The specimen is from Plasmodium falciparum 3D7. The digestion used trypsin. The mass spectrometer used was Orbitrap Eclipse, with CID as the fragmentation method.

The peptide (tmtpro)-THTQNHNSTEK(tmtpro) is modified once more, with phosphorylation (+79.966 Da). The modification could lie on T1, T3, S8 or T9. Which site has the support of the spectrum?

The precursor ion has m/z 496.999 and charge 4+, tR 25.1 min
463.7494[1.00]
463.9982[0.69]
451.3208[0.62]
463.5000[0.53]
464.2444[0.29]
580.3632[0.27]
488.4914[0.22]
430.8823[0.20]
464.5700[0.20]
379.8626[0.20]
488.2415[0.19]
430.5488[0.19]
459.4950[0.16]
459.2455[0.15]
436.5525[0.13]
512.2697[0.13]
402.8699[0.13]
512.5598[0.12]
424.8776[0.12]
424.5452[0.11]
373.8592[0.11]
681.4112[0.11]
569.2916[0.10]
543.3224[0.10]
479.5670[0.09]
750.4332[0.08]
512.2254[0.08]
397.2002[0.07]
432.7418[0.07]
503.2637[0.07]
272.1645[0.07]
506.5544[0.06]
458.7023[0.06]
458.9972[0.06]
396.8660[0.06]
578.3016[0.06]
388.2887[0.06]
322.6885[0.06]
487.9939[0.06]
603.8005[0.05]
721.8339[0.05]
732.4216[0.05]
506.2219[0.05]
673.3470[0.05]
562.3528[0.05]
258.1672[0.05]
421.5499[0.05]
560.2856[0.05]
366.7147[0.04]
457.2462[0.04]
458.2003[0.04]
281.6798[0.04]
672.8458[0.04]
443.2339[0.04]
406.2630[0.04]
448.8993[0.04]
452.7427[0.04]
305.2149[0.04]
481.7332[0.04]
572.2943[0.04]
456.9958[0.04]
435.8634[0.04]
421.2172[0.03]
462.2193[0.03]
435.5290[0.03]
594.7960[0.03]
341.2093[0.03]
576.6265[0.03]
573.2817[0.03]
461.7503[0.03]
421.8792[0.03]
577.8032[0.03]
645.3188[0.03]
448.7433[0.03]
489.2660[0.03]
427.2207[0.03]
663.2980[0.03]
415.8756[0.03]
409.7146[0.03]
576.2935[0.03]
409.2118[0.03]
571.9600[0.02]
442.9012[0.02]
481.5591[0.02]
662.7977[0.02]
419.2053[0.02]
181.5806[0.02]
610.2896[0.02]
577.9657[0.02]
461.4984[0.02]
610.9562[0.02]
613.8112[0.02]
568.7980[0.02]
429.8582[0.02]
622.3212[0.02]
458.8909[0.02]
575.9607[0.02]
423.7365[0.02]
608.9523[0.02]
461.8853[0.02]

y3^2 at 341.2093, b8^3 at 435.5290 and y3 at 681.4112: consistent with S8, not with T9. The evidence from b7^3 at 379.8626, b6^2 at 512.2697 and b7^2 at 569.2916 fits S8 and not T3. Localization to S8 is in line with b7^3 at 379.8626, b6^2 at 512.2697 and b7^2 at 569.2916; localization to T1 is not. The site is S8: (tmtpro)-THTQNHNS(ph)TEK(tmtpro).

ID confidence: 99%
Fragment annotation: 272.1645 b2^2, 281.6798 y2-H2O^2, 305.2149 whole tag, 322.6885 b3^2, 341.2093 y3^2, 379.8626 b7^3, 406.2630 b1, 432.7418 y5-H3PO4^2, 435.5290 b8^3, 435.8634 b8^3+i, 451.3208 y1, 481.5591 y9^3, 481.7332 y5^2, 503.2637 b6-H2O^2, 512.2254 b10^3, 512.2697 b6^2, 512.5598 b10^3+i, 543.3224 b2, 560.2856 b7-H2O^2, 562.3528 y2-H2O, 569.2916 b7^2, 580.3632 y2, 603.8005 b8-H3PO4^2, 622.3212 y8-H3PO4^2, 662.7977 y8-NH3^2, 663.2980 y8-NH3^2+i, 672.8458 y9-H3PO4^2, 673.3470 y9-H3PO4^2+i, 681.4112 y3, 721.8339 y9^2, 750.4332 y4-H3PO4